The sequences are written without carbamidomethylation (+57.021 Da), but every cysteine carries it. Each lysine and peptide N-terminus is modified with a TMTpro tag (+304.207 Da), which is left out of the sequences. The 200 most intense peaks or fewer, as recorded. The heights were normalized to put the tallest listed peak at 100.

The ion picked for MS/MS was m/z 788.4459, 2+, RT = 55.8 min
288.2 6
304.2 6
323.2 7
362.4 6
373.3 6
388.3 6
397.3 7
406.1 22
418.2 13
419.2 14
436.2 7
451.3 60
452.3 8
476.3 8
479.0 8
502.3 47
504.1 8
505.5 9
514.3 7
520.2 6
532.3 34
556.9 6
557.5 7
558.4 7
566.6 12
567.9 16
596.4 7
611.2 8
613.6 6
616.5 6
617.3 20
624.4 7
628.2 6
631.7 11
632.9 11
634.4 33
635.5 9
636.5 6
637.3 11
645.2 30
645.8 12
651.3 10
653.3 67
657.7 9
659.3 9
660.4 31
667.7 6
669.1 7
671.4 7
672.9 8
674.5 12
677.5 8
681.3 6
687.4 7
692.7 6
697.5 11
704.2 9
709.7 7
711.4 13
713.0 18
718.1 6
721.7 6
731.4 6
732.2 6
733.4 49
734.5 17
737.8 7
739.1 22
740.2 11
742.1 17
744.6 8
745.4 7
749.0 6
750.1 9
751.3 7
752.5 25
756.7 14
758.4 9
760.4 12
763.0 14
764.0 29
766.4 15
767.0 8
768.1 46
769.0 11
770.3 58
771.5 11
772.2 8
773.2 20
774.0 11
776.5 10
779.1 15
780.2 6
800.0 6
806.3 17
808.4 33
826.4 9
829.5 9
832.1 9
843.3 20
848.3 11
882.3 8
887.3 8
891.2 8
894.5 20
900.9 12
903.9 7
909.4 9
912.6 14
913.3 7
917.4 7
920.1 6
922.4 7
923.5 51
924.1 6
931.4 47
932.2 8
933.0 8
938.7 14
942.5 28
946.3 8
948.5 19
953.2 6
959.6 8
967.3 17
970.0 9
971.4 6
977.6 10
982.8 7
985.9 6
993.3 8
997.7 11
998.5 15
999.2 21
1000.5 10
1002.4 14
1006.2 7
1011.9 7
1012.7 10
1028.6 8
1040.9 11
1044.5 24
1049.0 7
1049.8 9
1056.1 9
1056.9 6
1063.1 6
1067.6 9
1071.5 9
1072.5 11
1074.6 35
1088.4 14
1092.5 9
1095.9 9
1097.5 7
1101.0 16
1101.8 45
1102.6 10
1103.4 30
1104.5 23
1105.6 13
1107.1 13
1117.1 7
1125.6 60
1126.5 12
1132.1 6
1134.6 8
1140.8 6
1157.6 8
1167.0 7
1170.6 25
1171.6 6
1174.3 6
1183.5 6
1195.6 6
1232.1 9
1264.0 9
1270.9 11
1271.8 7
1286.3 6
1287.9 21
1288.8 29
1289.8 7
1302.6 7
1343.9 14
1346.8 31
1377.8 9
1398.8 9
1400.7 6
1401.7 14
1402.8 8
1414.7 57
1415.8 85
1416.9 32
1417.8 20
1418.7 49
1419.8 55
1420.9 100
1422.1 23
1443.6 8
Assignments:
| m/z | ion |
|---|---|
| 451.3 | y(1) +K |
| 653.3 | y(3) +SD |
| 931.4 | y(5) +YD |
| 1044.5 | y(6) +I |
| 1157.6 | y(7) +I |
| 419.2 | b(1) +N |
| 532.3 | b(2) +I |
| 808.4 | b(4) +IY |
| 923.5 | b(5) +D |
| 1125.6 | b(7) +SD |
| 913.3 | y(5)-H2O |
| 514.3 | b(2)-H2O |
| 617.3 | a(3) |
| 452.3 | y(1) M+1 |
| 1126.5 | b(7) M+1 |
Candidate sequences:
* NIIYDSDK, high, 99%
PTMs: only the fixed ones
Formula: C58[13C]14H116N12[15N]4O22
Theoretical neutral mass: 1574.8801 Da
Bond coverage: 6 of 7
Protein match: Ethanolamine kinase 2 (Etnk2, A7MCT6)

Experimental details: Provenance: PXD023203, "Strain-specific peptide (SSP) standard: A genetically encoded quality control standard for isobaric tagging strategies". Species sampled: Mus musculus. Experimental condition: material: liver; mixed channels: liver from 8 mouse strains (129S1/SvImJ, A/J, C57BL/6J, CAST/EiJ, NOD/ShiLtJ, NZO/HlLtJ, PWK/PhJ, WSB/EiJ). Proteolytic enzyme: trypsin. Tandem mass spectra were obtained on Orbitrap Eclipse by means of CID fragmentation. Fragment tolerance: 0.5 m/z.